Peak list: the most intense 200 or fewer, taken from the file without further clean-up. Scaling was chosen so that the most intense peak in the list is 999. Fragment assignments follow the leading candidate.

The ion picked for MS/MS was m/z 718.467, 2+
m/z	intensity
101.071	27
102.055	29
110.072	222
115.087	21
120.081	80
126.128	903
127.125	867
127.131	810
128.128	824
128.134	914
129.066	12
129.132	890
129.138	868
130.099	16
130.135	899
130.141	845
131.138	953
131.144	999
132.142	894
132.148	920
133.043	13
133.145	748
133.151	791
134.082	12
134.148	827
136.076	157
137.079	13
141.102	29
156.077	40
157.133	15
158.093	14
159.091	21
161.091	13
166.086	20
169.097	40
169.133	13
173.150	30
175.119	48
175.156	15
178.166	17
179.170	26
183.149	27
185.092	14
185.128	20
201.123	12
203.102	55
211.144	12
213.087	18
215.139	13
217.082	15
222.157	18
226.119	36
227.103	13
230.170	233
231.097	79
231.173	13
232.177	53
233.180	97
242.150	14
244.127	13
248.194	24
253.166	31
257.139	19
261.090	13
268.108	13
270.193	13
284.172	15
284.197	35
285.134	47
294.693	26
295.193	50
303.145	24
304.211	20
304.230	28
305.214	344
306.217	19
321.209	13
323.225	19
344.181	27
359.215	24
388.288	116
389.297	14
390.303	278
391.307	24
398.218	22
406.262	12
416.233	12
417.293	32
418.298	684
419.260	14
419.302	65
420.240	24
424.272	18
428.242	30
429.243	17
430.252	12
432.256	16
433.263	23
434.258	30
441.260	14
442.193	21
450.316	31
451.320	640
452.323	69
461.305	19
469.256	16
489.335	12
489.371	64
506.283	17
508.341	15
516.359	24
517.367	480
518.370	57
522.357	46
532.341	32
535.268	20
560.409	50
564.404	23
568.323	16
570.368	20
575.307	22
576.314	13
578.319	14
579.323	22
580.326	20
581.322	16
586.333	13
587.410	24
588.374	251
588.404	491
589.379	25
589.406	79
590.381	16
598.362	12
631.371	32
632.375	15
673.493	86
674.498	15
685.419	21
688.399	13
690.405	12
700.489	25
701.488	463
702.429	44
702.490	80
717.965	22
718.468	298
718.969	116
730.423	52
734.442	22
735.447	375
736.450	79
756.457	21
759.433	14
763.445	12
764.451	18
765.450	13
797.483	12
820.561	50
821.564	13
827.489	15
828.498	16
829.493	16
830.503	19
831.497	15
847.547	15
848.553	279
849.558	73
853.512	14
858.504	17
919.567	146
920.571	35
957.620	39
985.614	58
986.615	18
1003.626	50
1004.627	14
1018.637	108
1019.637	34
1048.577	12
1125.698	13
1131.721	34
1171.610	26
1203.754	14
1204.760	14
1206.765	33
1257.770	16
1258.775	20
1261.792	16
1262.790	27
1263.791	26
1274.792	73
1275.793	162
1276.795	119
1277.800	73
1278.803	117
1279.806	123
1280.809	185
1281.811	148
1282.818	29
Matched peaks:
y1: 451.320
y2: 588.374
y3: 735.447
y5: 919.567
y6: 1018.637
b1: 418.298
b2: 517.367
b3: 588.404
b4: 701.488
b5: 848.553
b6: 985.614
y2-H2O: 570.368
a1: 390.303
a2: 489.371
a3: 560.409
a4: 673.493
a5: 820.561
a6: 957.620
p²⁺: 718.468
internal AI-CO: 157.133
internal AI: 185.128
internal FH-CO: 257.139
internal VAI: 284.197
internal FH: 285.134
internal IFH: 398.218
internal AIFH: 469.256
Imm-H: 110.072
Imm-F: 120.081
intact tag: 305.214
reporter ion: 126.128
reporter ion: 127.125
reporter ion: 127.131
reporter ion: 128.128
reporter ion: 128.134
reporter ion: 129.132
reporter ion: 129.138
reporter ion: 130.135
reporter ion: 130.141
reporter ion: 131.138
reporter ion: 131.144
reporter ion: 132.142
reporter ion: 132.148
reporter ion: 133.145
reporter ion: 133.151
reporter ion: 134.148
intact tag iso1: 306.217
a1 iso1: 391.307
b1 iso1: 419.302
y1 iso1: 452.323
b2 iso1: 518.370
y2 iso1: 589.379
b3 iso1: 589.406
y2 iso2: 590.381
a4 iso1: 674.498
b4 iso1: 702.490
p²⁺ iso1: 718.969
y3 iso1: 736.450
a5 iso1: 821.564
b5 iso1: 849.558
y5 iso1: 920.571
b6 iso1: 986.615
y6 iso1: 1019.637
Interpretation: [+304.2071]-LVAIFHK[+304.2071], 0.98
Formula: C57[13C]14H116N12[15N]4O14
Calculated monoisotopic mass: 1434.9208 Da
Source protein: Protein S100-A6 (S100A6, P06703)
Observed mass: 1434.919 Da
Peptide ends: one end was not made by the enzyme
Order taken from the database: none

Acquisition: The sample under study is from Homo sapiens. The sample: strain: PC3; fraction: 5. The proteins were cleaved with trypsin. The measurements used Q Exactive as the mass spectrometer and HCD for fragmentation.